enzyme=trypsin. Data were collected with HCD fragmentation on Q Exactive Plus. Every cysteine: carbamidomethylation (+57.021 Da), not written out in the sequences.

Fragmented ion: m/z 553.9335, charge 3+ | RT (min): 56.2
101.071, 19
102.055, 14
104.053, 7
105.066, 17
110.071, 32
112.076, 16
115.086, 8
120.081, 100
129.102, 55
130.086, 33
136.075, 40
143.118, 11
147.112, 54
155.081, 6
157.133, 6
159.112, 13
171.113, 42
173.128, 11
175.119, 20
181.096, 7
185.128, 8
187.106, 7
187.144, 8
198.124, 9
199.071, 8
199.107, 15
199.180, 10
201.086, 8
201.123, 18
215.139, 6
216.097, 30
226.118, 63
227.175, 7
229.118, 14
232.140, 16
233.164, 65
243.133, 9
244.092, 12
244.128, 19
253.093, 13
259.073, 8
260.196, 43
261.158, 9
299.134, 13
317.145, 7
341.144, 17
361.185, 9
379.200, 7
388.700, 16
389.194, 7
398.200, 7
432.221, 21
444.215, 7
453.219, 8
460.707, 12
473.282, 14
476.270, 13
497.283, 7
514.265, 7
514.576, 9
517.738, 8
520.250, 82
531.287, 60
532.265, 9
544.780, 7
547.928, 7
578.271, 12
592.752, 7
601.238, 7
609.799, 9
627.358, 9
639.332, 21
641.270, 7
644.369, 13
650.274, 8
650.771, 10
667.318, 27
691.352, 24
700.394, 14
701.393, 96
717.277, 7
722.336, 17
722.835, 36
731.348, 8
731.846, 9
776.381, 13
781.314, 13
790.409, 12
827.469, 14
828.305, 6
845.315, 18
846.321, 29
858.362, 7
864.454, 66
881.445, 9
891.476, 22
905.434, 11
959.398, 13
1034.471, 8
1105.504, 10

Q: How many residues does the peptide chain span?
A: 14 residues long.

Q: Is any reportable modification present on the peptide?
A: None to report.

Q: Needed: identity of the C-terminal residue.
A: K, lysine.

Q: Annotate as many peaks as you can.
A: 147.112 (y(1)), 260.196 (y(2)), 476.270 (y(4)), 639.332 (y(5)), 776.381 (y(6)), 388.700 (y(6)++), 905.434 (y(7)), 453.219 (y(7)++), 1034.471 (y(8)), 517.738 (y(8)++), 1105.504 (y(9)), 609.799 (y(10)++), 667.318 (y(11)++), 731.348 (y(12)++), 520.250 (y(13)+++), 199.107 (b(2)), 129.102 (y(1)-H2O), 130.086 (y(1)-NH3), 444.215 (y(7)-H2O++), 722.336 (y(12)-H2O++), 722.835 (y(12)-NH3++), 181.096 (b(2)-H2O), 171.113 (a(2)), 547.928 (prec-H2O+++), 341.144 (internal PQD), 101.071 (immonium Q), 102.055 (immonium E), 110.071 (immonium H), 136.075 (immonium Y), 731.846 (y(12)++ isotope)

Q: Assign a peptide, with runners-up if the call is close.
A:
1. TPQDLAEEHYSELK	99%